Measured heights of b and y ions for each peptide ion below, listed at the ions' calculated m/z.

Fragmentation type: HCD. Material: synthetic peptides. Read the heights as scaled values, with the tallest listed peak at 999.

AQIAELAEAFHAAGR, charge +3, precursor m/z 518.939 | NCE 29
175.119	20	y1+
200.103	999	b2+
232.140	50	y2+
256.140	40	y5++
303.178	80	y3+
313.187	150	b3+
329.675	30	y6++
365.193	50	y7++
374.215	160	y4+
384.224	30	b4+
429.714	90	y8++
465.233	240	y9++
511.274	200	y5+
513.267	40	b5+
521.775	320	y10++
586.296	280	y11++
621.815	659	y12++
658.342	170	y6+
678.357	450	y13++
729.379	190	y7+
858.422	190	y8+
929.459	200	y9+
1042.543	60	y10+
1171.585	30	y11+

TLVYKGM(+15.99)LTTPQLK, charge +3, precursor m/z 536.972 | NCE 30
147.113	110	y1+
215.139	480	b2+
243.158	10	y4++
260.197	70	y2+
314.207	40	b3+
388.255	10	y3+
485.308	250	y4+
566.823	360	y10++
586.356	90	y5+
648.355	509	y11++
687.404	110	y6+
697.889	999	y12++
754.431	50	y13++
800.488	60	y7+
809.423	30	b7+
947.523	30	y8+
1004.544	190	y9+
1132.639	40	y10+

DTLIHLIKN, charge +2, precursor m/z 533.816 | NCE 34
133.061	999	y1+
217.082	655	b2+
261.156	899	y2+
312.695	278	y5++
330.166	366	b3+
369.237	155	y6++
374.240	244	y3+
425.779	189	y7++
443.250	89	b4+
467.790	55	b8++
476.303	111	y8++
487.324	166	y4+
580.309	322	b5+
624.383	411	y5+
693.393	455	b6+
737.467	178	y6+
806.477	233	b7+
850.551	89	y7+
934.572	22	b8+

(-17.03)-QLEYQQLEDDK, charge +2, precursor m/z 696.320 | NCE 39
147.113	579	y1+
225.123	539	b2+
262.140	999	y2+
354.166	440	b3+
377.167	649	y3+
506.209	509	y4+
517.229	70	b4+
619.293	470	y5+
747.352	210	y6+
875.411	90	y7+
1038.474	80	y8+

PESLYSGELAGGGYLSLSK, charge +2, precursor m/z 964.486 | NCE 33
147.113	120	y1+
227.103	709	b2+
234.145	320	y2+
314.135	999	b3+
347.229	190	y3+
427.219	410	b4+
434.261	450	y4+
547.345	220	y5+
590.282	150	b5+
677.314	90	b6+
710.408	90	y6+
734.336	20	b7+
767.430	110	y7+
824.451	160	y8+
863.378	140	b8+
881.473	729	y9+
952.510	629	y10+
976.462	80	b9+
1047.499	60	b10+
1065.594	390	y11+
1194.636	110	y12+
1218.564	30	b13+
1251.658	390	y13+
1338.690	669	y14+
1381.627	20	b14+
1501.753	320	y15+
1614.837	30	y16+
1701.869	70	y17+

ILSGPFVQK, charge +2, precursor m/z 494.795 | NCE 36
147.113	80	y1+
227.175	300	b2+
275.171	270	y2+
309.684	70	y5++
374.240	240	y3+
521.308	60	y4+
618.361	240	y5+
675.382	200	y6+
762.414	999	y7+
875.499	220	y8+

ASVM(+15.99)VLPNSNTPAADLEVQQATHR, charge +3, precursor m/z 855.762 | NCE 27
175.119	20	y1+
258.145	30	b3+
312.178	10	y2+
405.180	100	b4+
413.226	10	y3+
484.263	20	y4+
504.249	140	b5+
612.321	20	y5+
617.333	70	b6+
718.368	40	y13++
740.380	30	y6+
768.892	10	y14++
825.913	10	y15++
839.448	30	y7+
869.429	30	y16++
926.451	30	y17++
968.491	20	y8+
974.977	999	y18++
1031.519	210	y19++
1081.053	60	y20++
1081.575	80	y9+
1154.571	20	y21++
1196.602	20	y10+
1267.639	10	y11+
1435.729	70	y13+

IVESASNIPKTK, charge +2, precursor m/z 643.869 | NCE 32
147.113	30	y1+
213.160	410	b2+
248.160	130	y2+
342.202	80	b3+
376.255	40	y3+
429.234	20	b4+
429.756	10	y8++
473.308	999	y4+
500.271	20	b5+
537.793	80	y10++
586.392	70	y5+
587.327	60	y11++
700.435	70	y6+
701.346	30	b7+
787.467	230	y7+
814.430	40	b8+
858.504	150	y8+
945.536	340	y9+
1074.579	569	y10+
1173.647	80	y11+

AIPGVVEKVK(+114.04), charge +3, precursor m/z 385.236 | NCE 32
185.128	659	b2+
261.156	859	y1+
309.184	30	y4++
339.203	110	b4+
360.224	869	y2+
438.271	130	b5+
485.290	290	y8++
488.319	749	y3+
617.362	779	y4+
716.430	999	y5+
815.499	649	y6+
872.520	899	y7+